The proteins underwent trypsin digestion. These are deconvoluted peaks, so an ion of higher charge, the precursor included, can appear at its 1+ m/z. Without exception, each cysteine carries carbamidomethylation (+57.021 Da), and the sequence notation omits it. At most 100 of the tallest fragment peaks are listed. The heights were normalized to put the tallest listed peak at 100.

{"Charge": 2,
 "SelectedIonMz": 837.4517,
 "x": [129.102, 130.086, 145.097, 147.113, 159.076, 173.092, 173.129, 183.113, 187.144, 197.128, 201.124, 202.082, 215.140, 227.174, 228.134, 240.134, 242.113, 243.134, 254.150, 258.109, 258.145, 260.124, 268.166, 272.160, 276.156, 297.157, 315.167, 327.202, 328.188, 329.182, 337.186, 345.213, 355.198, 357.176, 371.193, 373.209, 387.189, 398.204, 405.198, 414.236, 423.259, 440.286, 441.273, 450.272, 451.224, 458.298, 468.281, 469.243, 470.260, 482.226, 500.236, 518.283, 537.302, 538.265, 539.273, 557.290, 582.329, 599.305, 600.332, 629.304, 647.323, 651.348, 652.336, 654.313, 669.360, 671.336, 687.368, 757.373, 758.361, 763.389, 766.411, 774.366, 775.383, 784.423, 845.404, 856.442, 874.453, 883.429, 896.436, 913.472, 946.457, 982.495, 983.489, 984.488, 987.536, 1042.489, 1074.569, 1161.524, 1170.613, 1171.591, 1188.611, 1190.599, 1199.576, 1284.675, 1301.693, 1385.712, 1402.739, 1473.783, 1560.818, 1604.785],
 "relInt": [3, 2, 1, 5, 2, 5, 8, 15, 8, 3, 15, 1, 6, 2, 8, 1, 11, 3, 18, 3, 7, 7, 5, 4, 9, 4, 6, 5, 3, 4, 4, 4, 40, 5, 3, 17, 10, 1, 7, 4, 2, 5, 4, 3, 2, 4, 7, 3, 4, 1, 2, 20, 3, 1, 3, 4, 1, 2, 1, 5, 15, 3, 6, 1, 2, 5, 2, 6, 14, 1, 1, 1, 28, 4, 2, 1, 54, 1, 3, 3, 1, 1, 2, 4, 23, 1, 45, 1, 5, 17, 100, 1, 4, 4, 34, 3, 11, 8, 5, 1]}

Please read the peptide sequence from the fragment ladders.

The precursor sits at m/z 837.4517 with charge 2+, so the neutral mass is 1672.889 Da.

y ladder (C-terminus first), start = water + proton (19.018):
y1 147.113: +128.095 = K
y2 276.156: +129.043 = E
y3 405.198: +129.042 = E
y4 518.283: +113.085 = L/I
y5 647.323: +129.040 = E
y6 775.383: +128.060 = Q
y7 874.453: +99.070 = V
y8 987.536: +113.083 = L/I
y9 1074.569: +87.033 = S
y10 1188.611: +114.042 = N
y11 1301.693: +113.082 = L/I
y12 1402.739: +101.046 = T
y13 1473.783: +71.044 = A
y14 1560.818: +87.035 = S
End of the y ladder to MH+: 113.08 = L/I

b-ion ladder, read starting at the N-terminus, from a single proton (1.007):
b2 201.124: +200.117 = a gap (could be L/I + S, or T + V, in either order)
b3 272.160: +71.036 = A
b4 373.209: +101.049 = T
b6 600.332: +227.123 = a gap (could be A + R, or L/I + N, or Q + V, in either order)
b7 687.368: +87.036 = S

It matches LSATINSIVQELEEK, which is 1672.888 Da by calculation. The mass differences alone cannot distinguish L from I.

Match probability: 0.99
Labelled peaks: 147.113 y_1, 276.156 y_2, 405.198 y_3, 518.283 y_4, 647.323 y_5, 775.383 y_6, 874.453 y_7, 987.536 y_8, 1074.569 y_9, 1188.611 y_10, 1301.693 y_11, 651.348 y_11(2+), 1402.739 y_12, 1473.783 y_13, 1560.818 y_14, 201.124 b_2, 272.160 b_3, 373.209 b_4, 600.332 b_6, 687.368 b_7, 129.102 y_1-H2O, 130.086 y_1-NH3, 258.145 y_2-H2O, 387.189 y_3-H2O, 757.373 y_6-H2O, 758.361 y_6-NH3, 856.442 y_7-H2O, 1171.591 y_10-NH3, 1284.675 y_11-NH3, 1385.712 y_12-NH3, 183.113 b_2-H2O, 254.150 b_3-H2O, 355.198 b_4-H2O, 468.281 b_5-H2O, 582.329 b_6-H2O, 669.360 b_7-H2O, 173.129 a_2, 345.213 a_4, 145.097 int(AT-CO), 159.076 int(SA), 173.092 int(AT), 187.144 int(TI-CO), 197.128 int(TI-H2O), 202.082 int(NS), 215.140 int(TI), 228.134 int(IN), 242.113 int(SAT-H2O), 243.134 int(EL), 258.109 int(QE), 260.124 int(SAT), 297.157 int(INS-H2O), 315.167 int(INS), 329.182 int(TIN), 357.176 int(VQE), 371.193 int(QEL), 414.236 int(NSIV), 470.260 int(IVQE), 500.236 int(QELE)